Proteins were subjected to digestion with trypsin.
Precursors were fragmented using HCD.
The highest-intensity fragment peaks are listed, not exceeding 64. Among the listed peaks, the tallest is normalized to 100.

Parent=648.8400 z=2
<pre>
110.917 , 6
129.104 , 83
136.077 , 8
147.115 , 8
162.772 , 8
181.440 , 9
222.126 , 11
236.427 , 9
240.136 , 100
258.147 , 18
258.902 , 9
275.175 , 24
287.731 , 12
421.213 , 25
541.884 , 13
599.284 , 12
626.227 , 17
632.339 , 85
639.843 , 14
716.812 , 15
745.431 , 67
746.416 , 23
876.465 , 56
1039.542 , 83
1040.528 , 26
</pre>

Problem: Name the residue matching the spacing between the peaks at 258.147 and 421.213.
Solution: The peaks are 163.066 apart, matching tyrosine (Y) with residue mass 163.063.

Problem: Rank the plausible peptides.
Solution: EKYMIGNSVQK, probability 0.99

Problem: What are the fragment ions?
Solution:
129.10: y1-18
136.08: immonium Y
147.12: y1
240.14: b2-18
258.15: b2
275.18: y2
421.21: b3
632.34: y6
639.84: parent-18^2
745.43: y7
876.47: y8
1039.54: y9

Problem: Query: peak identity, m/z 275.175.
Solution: It is y2 at m/z 275.175: the last 2 residues (QK), charge 1+.